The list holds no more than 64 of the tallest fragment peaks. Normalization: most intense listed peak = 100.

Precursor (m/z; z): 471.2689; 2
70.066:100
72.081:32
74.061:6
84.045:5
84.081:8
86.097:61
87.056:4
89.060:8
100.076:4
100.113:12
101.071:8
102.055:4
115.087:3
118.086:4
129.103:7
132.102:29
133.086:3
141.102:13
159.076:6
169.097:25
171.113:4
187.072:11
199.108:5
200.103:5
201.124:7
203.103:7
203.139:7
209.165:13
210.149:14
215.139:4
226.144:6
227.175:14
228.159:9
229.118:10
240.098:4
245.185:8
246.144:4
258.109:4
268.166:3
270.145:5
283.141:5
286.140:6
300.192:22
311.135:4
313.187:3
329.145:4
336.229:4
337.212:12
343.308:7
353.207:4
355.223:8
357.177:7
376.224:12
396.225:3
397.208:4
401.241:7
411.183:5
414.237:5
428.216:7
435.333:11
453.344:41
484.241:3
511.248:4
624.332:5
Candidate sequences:
  VEQALTPAL 0.99
Chemical formula: C42H72N10O14
Error: +0.3 ppm
Matched intensity: 59%
Bonds covered: 7 of 8
Source protein: Interferon regulatory factor 1 (IRF1, P10914)
Protein positions: 175-183
Neutral mass: 940.523 Da
Order not shown by the fragments: V1-E2
Peak annotations:
70.066  immonium P
72.081  immonium V
74.061  immonium T
84.045  immonium E-18
86.097  immonium L/I
101.071  immonium Q
102.055  immonium E
132.102  y1
141.102  internal-PA-28
169.097  internal-PA
171.113  internal-TP-28
199.108  internal-TP
200.103  internal-QA
201.124  a2
203.139  y2
215.139  internal-LT
229.118  b2
240.098  internal-EQ-18
258.109  internal-EQ
270.145  internal-TPA
300.192  y3
311.135  internal-EQA-18
313.187  internal-QAL
329.145  internal-EQA
357.177  b3
401.241  y4
414.237  internal-QALT
428.216  b4
624.332  b6-18

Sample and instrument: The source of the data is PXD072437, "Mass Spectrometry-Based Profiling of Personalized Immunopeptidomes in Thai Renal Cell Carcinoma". In terms of species, the sample is from Homo sapiens. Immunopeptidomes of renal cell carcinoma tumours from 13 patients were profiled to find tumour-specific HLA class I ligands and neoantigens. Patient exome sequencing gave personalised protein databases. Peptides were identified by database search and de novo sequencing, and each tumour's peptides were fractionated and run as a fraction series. Recorded for this sample: material: kidney tumour tissue; clinical group: renal cell carcinoma; extract: HLA class I immunopeptides (W6/32 immunoprecipitation); fraction: 2. Sample preparation did not include digestion with a protease. The spectra were recorded on Q Exactive HF.